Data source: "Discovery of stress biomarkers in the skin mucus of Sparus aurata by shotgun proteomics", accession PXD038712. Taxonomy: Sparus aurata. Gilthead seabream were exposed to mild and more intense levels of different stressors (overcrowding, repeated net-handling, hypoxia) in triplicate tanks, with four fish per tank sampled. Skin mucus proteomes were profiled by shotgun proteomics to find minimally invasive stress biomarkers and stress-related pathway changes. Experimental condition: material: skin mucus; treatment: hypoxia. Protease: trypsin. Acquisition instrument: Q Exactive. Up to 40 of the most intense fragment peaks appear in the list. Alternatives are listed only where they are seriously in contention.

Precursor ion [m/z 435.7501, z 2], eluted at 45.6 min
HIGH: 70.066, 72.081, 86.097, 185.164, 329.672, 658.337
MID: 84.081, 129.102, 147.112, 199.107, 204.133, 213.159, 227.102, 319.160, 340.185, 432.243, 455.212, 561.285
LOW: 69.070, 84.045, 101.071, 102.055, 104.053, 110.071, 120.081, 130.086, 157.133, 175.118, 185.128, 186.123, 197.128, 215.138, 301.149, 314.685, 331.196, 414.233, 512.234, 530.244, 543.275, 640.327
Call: LPEVDLGK (tentative, 60%); or IPVDEAVK (speculative, 5%)
Different peptides fit this precursor.
Measured neutral mass: 869.486 Da
Peak assignments, assuming the first:
  70.066 immonium P
  72.081 immonium V
  84.045 immonium E-H2O
  84.081 immonium K-NH3
  86.097 immonium L/I
  102.055 immonium E
  129.102 y1-H2O
  130.086 y1-NH3
  147.112 y1
  186.123 y2-H2O
  199.107 internal-PE-CO
  204.133 y2
  227.102 internal-PE
  340.185 b3
  414.233 y4-H2O
  432.243 y4